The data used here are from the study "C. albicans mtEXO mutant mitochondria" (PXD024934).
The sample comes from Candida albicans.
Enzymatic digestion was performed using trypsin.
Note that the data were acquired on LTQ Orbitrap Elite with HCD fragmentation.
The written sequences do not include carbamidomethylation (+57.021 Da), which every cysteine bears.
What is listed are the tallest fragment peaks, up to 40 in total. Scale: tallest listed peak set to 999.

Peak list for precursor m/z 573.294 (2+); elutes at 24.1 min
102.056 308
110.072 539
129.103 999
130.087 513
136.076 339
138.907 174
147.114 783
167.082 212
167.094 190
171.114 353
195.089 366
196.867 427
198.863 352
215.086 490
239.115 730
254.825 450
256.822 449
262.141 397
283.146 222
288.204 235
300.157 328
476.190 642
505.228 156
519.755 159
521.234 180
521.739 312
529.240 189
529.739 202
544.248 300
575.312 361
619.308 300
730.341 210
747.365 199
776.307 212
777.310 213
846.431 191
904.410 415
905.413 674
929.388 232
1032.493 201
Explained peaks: {"147.11": "y1 +K", "619.31": "y5", "747.37": "y6 +Q", "846.43": "y7 +V", "1032.49": "y9 +GE", "171.11": "b2 +LG", "300.16": "b3 +E", "129.10": "y1-H2O", "130.09": "y1-NH3", "730.34": "y6-NH3", "102.06": "imm E"}
Rank 1: LGEVQTQNEK
Assignment confidence: confident, 99%
Mods: none; Calculated mass: 1144.5724 Da; Bond coverage: 6 of 9; Taxon: Candida albicans; Measured neutral mass: 1144.573 Da